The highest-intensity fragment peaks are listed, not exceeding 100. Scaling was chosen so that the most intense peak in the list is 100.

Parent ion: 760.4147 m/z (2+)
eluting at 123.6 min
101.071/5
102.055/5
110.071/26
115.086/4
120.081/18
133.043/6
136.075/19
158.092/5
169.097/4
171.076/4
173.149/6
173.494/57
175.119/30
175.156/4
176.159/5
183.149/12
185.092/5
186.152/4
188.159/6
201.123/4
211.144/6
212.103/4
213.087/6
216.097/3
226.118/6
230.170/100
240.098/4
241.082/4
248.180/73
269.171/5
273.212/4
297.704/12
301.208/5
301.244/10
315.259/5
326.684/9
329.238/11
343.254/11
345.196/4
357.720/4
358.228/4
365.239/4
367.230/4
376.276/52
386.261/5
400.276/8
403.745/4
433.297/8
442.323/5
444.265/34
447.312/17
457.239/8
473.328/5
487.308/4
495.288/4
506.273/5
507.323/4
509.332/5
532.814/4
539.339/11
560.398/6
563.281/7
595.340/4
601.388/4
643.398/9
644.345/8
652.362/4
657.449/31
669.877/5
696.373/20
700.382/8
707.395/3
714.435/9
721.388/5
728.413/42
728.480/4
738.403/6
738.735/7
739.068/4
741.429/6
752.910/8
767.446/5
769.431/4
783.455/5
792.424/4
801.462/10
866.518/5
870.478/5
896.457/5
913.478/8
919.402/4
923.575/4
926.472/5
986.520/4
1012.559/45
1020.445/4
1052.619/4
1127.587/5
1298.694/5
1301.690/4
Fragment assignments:
m/z 175.119: y1
m/z 329.238: b1
m/z 444.265: b2
m/z 741.429: b5
m/z 986.520: b8
m/z 158.092: y1-NH3
m/z 1012.559: y10-CH4SO
m/z 1127.587: y11-CH4SO
m/z 301.244: a1
m/z 728.413: parent-CH4SO^2+
m/z 230.170: cleaved tag
Match: (tmt)-VDPSIMGGM(ox)IVR, probability 75%; alternatively (tmt)-VDPSIM(ox)GGMIVR, probability 15%
Too few site-determining ions to place the modification firmly.

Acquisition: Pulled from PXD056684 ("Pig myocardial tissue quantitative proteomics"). Organism(s): Sus scrofa domesticus. Sample conditions: strain: Large White; material: myocardial tissue. The proteins had been digested by trypsin. For these measurements the instrument was Orbitrap Fusion and fragmentation was done by HCD.